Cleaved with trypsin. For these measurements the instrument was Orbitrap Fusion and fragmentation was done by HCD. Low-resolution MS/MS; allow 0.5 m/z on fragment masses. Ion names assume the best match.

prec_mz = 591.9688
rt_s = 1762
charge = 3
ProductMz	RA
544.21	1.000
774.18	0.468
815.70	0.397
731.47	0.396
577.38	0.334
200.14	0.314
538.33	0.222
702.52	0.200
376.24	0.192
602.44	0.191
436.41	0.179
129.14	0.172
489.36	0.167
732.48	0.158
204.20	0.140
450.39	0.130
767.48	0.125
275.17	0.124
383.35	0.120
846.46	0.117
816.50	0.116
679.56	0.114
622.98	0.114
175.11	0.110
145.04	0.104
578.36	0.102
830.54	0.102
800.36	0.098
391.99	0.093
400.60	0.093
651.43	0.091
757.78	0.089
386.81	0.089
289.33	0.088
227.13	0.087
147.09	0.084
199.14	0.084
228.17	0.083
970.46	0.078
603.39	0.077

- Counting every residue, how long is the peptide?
  It contains 17 residues.

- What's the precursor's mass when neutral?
  Using (m/z − 1.00728) × 3, the mass is 1772.885 Da.

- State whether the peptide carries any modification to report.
  No.

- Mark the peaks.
  y1 +K = 147.09; y2 +G = 204.20; y3 +A = 275.17; y4 +T = 376.24; y5 +L = 489.36; y6 +L = 602.44; y7 +E = 731.47; y8 +V = 830.54; y13^2+ = 702.52; y15^2+ +PE = 815.70; y15^3+ = 544.21; b2 +GS = 145.04; y1-18 = 129.14; y6 iso1 = 603.39; y7 iso1 = 732.48

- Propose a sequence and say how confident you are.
  GSPESKDNEVELLTAGK (confidence 99%)

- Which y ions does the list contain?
  y1, y2, y3, y4, y5, y6, y7, y8, y13 and y15.

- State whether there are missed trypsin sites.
  1, after K6.

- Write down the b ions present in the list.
  b2.

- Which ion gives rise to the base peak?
  The peak at m/z 544.21 is the ion y15^3+, which here means the last 15 residues (PESKDNEVELLTAGK), charge 3+.